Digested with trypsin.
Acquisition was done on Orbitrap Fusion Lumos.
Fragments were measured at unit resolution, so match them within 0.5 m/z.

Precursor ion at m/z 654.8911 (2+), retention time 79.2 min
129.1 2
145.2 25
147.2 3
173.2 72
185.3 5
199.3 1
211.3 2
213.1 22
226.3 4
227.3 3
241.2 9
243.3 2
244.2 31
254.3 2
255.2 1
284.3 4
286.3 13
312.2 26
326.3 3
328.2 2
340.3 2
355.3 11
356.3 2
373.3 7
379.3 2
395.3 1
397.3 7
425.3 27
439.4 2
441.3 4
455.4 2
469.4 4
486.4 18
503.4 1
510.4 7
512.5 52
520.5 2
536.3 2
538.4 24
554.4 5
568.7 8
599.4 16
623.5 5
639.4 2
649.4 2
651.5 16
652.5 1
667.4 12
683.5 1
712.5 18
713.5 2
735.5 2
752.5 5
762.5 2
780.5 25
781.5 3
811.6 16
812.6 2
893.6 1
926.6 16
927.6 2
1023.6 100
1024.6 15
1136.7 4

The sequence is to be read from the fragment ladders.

The neutral mass is 1307.768 Da for the 2+ precursor at m/z 654.8911.

Starting from water plus a proton (19.018), the y series reads from the C-terminus:
y1 147.2: +128.2 = K/Q
y2 244.2: +97.0 = P
y3 373.3: +129.1 = E
y4 486.4: +113.1 = L/I
y5 599.4: +113.0 = L/I
y6 712.5: +113.1 = L/I
y7 811.6: +99.1 = V
y8 926.6: +115.0 = D
y9 1023.6: +97.0 = P
y10 1136.7: +113.1 = L/I
The last y ion falls 172.1 short of MH+, which corresponds to perhaps A + T, or D + G (order unknown)

Here is the b series, read from the N-terminus and starting from a proton (1.007):
b2 173.2: +172.2 = perhaps A + T, or D + G (order unknown)
b3 286.3: +113.1 = L/I

Together the steps give (172.2 Da)LPDVLLLEP(K/Q), with each open stretch written as its mass. L is written for L/I.

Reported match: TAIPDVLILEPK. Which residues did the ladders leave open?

TA weighs 172.085, for the gap of 172.2.
Calculated mass 1307.770 Da; observed 1307.768 Da.

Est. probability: 99%
What each peak is:
* 1023.6 = y9
* 173.2 = b2
* 512.5 = y9^2+
* 244.2 = y2
* 145.2 = a2
* 486.4 = y4
* 712.5 = y6
* 599.4 = y5
* 811.6 = y7
* 926.6 = y8
* 1024.6 = y9 isotope
* 286.3 = b3
* 355.3 = a4 or y3-H2O
* 373.3 = y3
* 397.3 = y7-H2O^2+
* 226.3 = y2-H2O
* 469.4 = y4-NH3
* 1136.7 = y10
* 147.2 = y1
* 129.1 = y1-H2O
* 713.5 = y6 isotope
* 812.6 = y7 isotope
* 927.6 = y8 isotope